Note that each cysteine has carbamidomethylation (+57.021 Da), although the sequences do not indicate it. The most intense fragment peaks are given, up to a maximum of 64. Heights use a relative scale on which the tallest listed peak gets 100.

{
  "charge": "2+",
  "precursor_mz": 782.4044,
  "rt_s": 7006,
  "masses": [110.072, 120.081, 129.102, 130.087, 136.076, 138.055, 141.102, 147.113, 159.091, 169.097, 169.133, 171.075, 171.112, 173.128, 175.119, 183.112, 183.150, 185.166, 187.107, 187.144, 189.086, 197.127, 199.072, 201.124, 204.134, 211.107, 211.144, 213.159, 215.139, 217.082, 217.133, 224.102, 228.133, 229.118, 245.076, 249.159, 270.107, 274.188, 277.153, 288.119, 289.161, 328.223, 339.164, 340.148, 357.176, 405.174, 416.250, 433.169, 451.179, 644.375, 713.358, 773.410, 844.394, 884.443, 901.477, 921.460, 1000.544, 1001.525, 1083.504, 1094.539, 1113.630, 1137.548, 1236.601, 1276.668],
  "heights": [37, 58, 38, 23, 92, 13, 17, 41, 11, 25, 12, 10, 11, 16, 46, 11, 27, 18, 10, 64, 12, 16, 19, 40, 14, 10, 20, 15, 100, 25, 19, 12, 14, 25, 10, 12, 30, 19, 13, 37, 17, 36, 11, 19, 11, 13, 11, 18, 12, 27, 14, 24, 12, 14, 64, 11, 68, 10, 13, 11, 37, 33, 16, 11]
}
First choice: ESAYLVQEGLAEVR
Certainty: very strong
Modified residues: none; Elemental formula: C68H110N18O24; Intensity explained: 36%; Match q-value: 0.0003; Species: Caenorhabditis elegans; Precursor neutral mass: 1562.794 Da
Annotation: 136.076 (imm. Y), 175.119 (y(1)), 189.086 (a(2)), 199.072 (b(2)-H2O), 217.082 (b(2)), 270.107 (b(3)-H2O), 274.188 (y(2)), 288.119 (b(3)), 339.164 (int. VQE-H2O), 357.176 (int. VQE), 433.169 (b(4)-H2O), 451.179 (b(4)), 644.375 (y(6)), 773.410 (y(7)), 884.443 (y(8)-NH3), 901.477 (y(8)), 1000.544 (y(9)), 1113.630 (y(10))

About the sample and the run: Species listed for the study: Caenorhabditis elegans and Homo sapiens. Digestion was done with trypsin. Acquired on Q Exactive HF with HCD.